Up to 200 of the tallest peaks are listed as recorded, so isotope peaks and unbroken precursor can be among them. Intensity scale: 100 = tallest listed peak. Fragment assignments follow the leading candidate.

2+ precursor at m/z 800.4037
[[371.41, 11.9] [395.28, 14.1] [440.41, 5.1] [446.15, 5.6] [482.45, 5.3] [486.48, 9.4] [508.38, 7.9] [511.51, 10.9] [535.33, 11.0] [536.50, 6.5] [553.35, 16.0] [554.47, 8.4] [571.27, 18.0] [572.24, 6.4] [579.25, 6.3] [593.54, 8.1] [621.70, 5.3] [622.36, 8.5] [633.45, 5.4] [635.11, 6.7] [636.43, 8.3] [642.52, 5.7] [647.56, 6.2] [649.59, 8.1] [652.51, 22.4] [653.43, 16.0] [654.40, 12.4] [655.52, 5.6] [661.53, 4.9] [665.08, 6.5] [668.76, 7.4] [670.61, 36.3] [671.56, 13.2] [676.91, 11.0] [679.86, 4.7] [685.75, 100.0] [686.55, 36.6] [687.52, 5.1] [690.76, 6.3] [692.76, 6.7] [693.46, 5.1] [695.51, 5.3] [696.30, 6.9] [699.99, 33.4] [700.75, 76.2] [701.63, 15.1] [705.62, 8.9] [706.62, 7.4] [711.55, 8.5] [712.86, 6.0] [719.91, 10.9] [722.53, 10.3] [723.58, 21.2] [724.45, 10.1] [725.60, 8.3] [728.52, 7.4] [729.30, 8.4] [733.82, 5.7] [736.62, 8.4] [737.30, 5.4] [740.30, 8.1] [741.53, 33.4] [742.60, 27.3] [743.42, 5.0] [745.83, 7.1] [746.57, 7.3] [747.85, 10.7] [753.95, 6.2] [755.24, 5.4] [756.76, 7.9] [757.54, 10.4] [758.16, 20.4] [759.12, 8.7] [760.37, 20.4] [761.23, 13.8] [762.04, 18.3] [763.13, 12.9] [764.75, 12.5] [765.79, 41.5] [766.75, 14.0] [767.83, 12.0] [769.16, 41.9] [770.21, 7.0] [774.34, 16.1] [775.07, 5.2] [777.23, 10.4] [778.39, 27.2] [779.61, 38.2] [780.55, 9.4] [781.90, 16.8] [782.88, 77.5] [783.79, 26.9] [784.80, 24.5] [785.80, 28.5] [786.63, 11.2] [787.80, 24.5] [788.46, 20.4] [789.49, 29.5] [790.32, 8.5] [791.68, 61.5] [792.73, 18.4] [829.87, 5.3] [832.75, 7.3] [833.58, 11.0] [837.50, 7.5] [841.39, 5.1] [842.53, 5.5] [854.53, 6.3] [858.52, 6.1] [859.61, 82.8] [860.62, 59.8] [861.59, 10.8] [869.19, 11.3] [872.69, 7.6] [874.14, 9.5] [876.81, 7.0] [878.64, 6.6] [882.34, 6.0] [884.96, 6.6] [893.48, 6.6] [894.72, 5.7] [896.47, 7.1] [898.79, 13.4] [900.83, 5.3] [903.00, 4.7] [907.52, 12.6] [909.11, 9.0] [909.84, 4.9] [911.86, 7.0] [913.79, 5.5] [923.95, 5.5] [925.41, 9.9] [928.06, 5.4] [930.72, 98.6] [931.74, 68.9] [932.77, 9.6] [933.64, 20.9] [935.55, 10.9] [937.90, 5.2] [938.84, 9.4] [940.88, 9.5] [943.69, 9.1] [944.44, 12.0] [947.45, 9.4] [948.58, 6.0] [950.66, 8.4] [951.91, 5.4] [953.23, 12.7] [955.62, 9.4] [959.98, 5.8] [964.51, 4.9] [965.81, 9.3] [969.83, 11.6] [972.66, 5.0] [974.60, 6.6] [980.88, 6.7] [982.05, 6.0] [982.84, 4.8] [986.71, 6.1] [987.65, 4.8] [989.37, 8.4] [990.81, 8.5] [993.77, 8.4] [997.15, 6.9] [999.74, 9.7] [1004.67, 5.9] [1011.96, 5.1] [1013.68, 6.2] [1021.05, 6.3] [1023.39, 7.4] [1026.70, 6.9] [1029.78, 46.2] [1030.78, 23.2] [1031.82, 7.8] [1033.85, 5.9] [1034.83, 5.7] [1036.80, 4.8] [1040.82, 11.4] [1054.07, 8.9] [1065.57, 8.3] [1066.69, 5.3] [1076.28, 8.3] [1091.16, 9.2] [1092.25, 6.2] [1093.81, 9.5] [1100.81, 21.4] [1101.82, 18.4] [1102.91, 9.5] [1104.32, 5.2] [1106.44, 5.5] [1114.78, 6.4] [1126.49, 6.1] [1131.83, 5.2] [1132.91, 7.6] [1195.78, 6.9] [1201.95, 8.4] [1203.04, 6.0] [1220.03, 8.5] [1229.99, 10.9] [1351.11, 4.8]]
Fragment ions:
- y3, 371.41
- b5-H2O, 482.45
- y4, 486.48
- y5, 633.45
- b7-H2O, 652.51
- b7, 670.61
- b7 iso1, 671.56
- y13 2+, 685.75
- b8-H2O, 723.58
- b8-H2O iso1, 724.45
- b8, 741.53
- precursor-H2O 2+, 791.68
- y7, 859.61
- y8, 930.72
- y8 iso1, 931.74
- y9, 1029.78
- y9 iso1, 1030.78
- y10, 1100.81
- y10 iso1, 1101.82
- b11, 1114.78
- y11, 1201.95
- y11 iso1, 1203.04
Rank 1: ETPATAVAPEFDPVR
Reliability: very high, 99%
Molecular formula: C71H110N18O24
Monoisotopic mass: 1598.7940 Da
Precursor mass error: -0.7 ppm
Cleavages seen: 9 of 14
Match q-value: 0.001
Residues whose order the peaks leave open: E1-T2, P3-A4, P9-E10, P13-R15

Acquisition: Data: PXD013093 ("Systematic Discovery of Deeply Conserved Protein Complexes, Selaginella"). Species: Selaginella moellendorffii. The sample: run type: fraction series; material: green tissue; extract: native protein extract, size exclusion chromatography; fraction: SEC fraction 04. The digesting enzyme was trypsin. MS/MS acquired on Orbitrap Fusion Lumos. Fragment m/z values are accurate only to about 0.5.